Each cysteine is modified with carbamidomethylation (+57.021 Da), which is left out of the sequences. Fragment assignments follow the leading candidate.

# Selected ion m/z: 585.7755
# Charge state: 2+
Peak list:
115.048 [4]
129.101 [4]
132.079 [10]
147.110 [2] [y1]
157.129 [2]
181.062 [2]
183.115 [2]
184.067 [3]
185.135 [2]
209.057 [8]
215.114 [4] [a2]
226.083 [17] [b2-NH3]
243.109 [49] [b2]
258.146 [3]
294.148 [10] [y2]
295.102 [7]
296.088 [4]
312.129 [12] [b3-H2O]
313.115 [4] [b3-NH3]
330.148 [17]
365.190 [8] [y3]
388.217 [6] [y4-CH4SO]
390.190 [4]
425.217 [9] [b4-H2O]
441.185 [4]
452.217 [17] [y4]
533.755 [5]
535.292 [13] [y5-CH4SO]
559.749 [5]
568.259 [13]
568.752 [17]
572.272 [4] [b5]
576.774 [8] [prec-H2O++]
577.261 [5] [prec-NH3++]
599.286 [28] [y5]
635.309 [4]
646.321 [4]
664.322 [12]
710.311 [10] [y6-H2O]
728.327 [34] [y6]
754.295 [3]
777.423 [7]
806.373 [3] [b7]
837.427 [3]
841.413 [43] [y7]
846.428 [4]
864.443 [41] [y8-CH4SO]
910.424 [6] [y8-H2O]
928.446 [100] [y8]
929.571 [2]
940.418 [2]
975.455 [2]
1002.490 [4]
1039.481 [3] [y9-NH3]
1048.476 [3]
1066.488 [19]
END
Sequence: NQSLEFSAM[Oxidation]K
Estimated confidence: 99%
Also possible: nothing close
Chemical formula: C49H79N13O18S
From protein: A-kinase anchoring protein 4 (AKAP4, A0A286ZWH7)
Location: 468-477
Neutral mass: 1169.536 Da

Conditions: The sample was prepared from Sus scrofa domesticus. Sample conditions: material: spermatozoa. The peptides result from digestion with trypsin. The data come from TripleTOF 5600.